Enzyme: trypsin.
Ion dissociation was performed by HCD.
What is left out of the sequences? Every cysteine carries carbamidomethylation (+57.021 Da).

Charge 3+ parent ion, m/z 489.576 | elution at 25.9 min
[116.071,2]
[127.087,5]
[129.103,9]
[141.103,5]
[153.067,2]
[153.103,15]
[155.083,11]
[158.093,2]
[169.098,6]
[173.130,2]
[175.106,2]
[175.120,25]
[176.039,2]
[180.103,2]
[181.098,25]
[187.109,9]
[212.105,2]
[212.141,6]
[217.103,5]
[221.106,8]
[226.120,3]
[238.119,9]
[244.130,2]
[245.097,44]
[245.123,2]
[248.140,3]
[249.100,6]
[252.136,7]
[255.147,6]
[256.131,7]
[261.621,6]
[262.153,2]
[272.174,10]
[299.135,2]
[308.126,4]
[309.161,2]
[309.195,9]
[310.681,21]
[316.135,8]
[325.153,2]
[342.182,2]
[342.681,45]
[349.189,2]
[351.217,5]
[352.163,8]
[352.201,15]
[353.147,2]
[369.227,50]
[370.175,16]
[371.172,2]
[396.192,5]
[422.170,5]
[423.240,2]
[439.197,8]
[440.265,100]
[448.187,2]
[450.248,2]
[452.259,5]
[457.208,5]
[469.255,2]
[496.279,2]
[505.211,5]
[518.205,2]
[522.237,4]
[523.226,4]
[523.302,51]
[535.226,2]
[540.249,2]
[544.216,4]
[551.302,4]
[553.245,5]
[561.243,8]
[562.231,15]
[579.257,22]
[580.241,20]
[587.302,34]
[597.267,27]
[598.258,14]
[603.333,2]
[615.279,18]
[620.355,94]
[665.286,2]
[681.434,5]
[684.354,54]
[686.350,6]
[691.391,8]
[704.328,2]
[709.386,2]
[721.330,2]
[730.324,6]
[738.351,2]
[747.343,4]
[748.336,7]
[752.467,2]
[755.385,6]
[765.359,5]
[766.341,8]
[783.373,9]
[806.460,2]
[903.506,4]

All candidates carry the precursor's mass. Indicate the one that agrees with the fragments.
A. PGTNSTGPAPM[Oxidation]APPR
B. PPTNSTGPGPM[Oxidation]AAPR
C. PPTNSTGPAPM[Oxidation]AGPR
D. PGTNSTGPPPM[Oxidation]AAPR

A fits best. Series b and y, matched ions: 13 for A, 2 for B, 2 for C and 8 for D.

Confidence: 99%
Peak labels: y4 (440.27), y6-CH4SO (620.36), y6 (684.35), y5-CH4SO (523.30), y3 (369.23), y6²⁺ (342.68), int PM[Oxidation] (245.10), y5 (587.30), b7-H2O (597.27), y1 (175.12), y6-CH4SO²⁺ (310.68), b7 (615.28), b4 (370.18), y3-NH3 (352.20), b2 (155.08), y2 (272.17), b3-H2O (238.12), b9 (783.37), b4-H2O (352.16), b9-NH3 (766.34), b5-H2O (439.20), int APM[Oxidation] (316.14), y7-CH4SO (691.39), b3 (256.13), int PA (169.10), y2-NH3 (255.15), b5 (457.21), int PM[Oxidation]-CO (217.10), int PA-CO (141.10), y3-H2O (351.22), b9-H2O (765.36), a2 (127.09), int GPA (226.12), y1-NH3 (158.09), y4-NH3 (423.24), b6-H2O (540.25), b4-NH3 (353.15), a4 (342.18)